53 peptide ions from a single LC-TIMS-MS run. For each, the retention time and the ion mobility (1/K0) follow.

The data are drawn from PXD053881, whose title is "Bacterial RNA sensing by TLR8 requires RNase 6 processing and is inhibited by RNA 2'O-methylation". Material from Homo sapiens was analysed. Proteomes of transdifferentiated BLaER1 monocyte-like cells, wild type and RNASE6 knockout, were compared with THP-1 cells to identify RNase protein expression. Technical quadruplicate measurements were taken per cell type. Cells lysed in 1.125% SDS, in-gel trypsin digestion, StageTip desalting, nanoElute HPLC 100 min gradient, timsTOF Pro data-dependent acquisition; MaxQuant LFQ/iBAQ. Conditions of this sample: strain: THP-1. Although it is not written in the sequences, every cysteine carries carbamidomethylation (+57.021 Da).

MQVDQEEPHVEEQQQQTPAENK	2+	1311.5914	24.5	1.271
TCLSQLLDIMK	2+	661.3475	84.8	0.987
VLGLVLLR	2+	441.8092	72.9	0.817
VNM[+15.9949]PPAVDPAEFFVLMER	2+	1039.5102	90.9	1.177
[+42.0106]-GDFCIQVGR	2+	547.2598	47.3	0.845
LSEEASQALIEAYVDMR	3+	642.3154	83.5	0.923
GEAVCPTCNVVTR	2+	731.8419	23.8	0.969
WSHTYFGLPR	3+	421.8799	48.7	0.728
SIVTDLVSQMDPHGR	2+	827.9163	75.7	1.080
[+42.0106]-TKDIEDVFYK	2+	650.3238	53.1	0.928
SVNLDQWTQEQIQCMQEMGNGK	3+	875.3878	83.7	0.941
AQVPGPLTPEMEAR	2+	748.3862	47.4	1.007
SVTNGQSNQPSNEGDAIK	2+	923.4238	14.1	1.084
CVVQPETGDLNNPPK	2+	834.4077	31.7	1.050
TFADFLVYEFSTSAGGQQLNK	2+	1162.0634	90.8	1.263
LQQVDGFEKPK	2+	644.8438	18.9	0.964
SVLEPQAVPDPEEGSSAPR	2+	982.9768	47.2	1.113
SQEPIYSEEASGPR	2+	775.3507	24.1	1.019
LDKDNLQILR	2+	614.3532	37.3	0.955
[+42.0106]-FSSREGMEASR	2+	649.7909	11.6	0.925
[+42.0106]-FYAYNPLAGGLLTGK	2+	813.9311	91.6	1.063
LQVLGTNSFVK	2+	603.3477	55.3	0.906
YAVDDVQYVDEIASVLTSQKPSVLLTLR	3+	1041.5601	94.3	1.044
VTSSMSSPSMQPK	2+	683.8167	16.9	0.955
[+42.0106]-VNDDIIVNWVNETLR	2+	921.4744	94.3	1.099
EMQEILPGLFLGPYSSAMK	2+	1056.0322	89.8	1.227
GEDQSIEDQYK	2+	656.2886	17.9	0.925
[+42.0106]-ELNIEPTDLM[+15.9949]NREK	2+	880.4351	59.7	1.081
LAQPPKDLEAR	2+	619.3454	16.9	0.962
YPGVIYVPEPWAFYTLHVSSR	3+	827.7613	87.5	1.020
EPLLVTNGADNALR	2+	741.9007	51.1	1.007
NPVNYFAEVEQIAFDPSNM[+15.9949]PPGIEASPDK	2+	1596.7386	90.1	1.462
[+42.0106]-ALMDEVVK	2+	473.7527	46.4	0.829
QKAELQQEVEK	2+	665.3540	8.5	0.965
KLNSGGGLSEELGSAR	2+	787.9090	26.1	1.028
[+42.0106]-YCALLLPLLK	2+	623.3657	93.8	0.916
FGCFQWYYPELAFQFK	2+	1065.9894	91.0	1.209
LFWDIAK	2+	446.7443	67.9	0.779
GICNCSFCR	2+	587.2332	19.9	0.879
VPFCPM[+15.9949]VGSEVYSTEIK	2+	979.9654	65.8	1.162
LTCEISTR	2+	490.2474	13.5	0.824
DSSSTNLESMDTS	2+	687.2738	33.7	0.963
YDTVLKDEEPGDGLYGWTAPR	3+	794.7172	68.4	0.909
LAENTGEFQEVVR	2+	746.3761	44.2	0.996
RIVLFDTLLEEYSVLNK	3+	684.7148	89.6	0.871
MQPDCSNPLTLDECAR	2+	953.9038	49.1	1.124
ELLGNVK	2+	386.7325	36.8	0.775
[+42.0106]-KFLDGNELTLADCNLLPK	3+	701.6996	83.3	0.986
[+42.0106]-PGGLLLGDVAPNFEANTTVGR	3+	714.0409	80.1	0.945
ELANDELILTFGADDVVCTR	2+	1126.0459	85.2	1.247
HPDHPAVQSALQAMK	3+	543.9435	26.7	0.835
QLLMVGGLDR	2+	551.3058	57.5	0.861
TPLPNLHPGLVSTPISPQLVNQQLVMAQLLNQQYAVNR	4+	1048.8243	89.2	1.051